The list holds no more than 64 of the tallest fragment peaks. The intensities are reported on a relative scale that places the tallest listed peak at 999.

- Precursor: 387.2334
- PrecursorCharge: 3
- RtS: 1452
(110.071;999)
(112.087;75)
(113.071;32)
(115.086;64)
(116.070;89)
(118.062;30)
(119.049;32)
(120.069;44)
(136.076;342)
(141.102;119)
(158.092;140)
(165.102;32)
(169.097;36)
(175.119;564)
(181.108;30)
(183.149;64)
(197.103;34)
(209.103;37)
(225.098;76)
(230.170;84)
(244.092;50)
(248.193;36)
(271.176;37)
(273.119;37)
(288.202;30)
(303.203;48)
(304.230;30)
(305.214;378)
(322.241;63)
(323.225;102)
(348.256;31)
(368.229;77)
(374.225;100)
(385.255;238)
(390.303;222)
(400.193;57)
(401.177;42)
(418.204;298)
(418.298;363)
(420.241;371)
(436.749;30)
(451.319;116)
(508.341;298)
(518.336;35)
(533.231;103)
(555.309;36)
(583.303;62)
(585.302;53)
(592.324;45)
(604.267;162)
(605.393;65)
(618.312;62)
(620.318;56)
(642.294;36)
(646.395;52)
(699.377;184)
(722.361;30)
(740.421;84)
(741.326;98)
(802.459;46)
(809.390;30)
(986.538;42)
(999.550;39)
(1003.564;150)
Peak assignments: imm R-NH3 = 112.09, y1-NH3 = 158.09, y1 = 175.12, y2-NH3 = 271.18, y2 = 288.20, cleaved tag = 305.21, y3-NH3 = 368.23, y3 = 385.26, b5^2 = 436.75, b2 = 518.34, b3 = 646.40, y6 = 699.38
Peptide: [TMTpro]-RGQEPLR (prob. 0.99)
Molecular formula: C43[13C]7H87N15[15N]2O14
Precursor mass error: -0.9 ppm
Intensity explained: 25%
Cleavages seen: 6 of 6
Organism: Mus musculus
Measured neutral mass: 1158.678 Da
Order taken from the database: none

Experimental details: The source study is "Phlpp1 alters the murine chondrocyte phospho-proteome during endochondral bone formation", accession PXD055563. Biological source: Mus musculus. Conditions of this sample: material: chondrocytes; extract: total protein (unenriched); fraction: 06. For digestion, trypsin was used. MS/MS acquired on Orbitrap Fusion Lumos.